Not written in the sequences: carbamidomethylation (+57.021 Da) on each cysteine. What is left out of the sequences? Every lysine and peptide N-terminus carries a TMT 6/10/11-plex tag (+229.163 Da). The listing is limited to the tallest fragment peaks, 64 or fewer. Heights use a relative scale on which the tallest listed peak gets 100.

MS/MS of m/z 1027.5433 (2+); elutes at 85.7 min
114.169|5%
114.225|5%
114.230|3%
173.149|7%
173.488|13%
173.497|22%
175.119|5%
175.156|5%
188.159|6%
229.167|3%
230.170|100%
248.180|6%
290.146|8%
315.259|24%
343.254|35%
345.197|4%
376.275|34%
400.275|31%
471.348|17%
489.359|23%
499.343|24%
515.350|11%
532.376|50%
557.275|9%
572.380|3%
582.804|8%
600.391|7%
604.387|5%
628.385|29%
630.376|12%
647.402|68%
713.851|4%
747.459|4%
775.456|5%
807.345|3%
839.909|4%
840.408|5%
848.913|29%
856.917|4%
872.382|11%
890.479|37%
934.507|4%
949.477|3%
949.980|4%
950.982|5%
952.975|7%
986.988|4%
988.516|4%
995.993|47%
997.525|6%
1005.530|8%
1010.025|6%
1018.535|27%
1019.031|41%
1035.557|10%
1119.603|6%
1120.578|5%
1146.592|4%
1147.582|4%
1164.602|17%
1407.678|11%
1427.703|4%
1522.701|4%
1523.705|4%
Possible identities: {"LGVEFDETTADDRK": "99%"}
Chemical formula: C83[13C]8H146N20[15N]2O31
Calculated monoisotopic mass: 2053.0733 Da
Mass error: -0.6 ppm
Matched intensity: 69%
Bonds covered: 11 of 13
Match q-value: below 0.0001
Measured neutral mass: 2053.072 Da
Stretches of unproven order: T9-D11
Identified fragments: intact tag at 230.17; a1 at 315.26; b1 at 343.25; y1 at 376.28; b2 at 400.28; a3 at 471.35; b3 at 499.34; y2-17 at 515.35; y2 at 532.38; y8^2 at 582.80; a4 at 600.39; b4 at 628.39; y3-17 at 630.38; y3 at 647.40; y10^2 at 713.85; a5 at 747.46; b5 at 775.46; b13^2 at 839.91; b13^2 isotope at 840.41; b6 at 890.48; y6 at 934.51; parent-18^2 at 1018.54; parent-17^2 at 1019.03; y7 at 1035.56; b8 at 1120.58; y8-18 at 1146.59; y8-17 at 1147.58; y8 at 1164.60; b11 at 1407.68; b12 at 1522.70; b12 isotope at 1523.71

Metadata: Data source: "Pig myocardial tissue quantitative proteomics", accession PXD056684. Origin (species): Sus scrofa domesticus. Digestion of the proteins employed trypsin. Fragmentation was carried out by HCD, with Orbitrap Fusion as the instrument.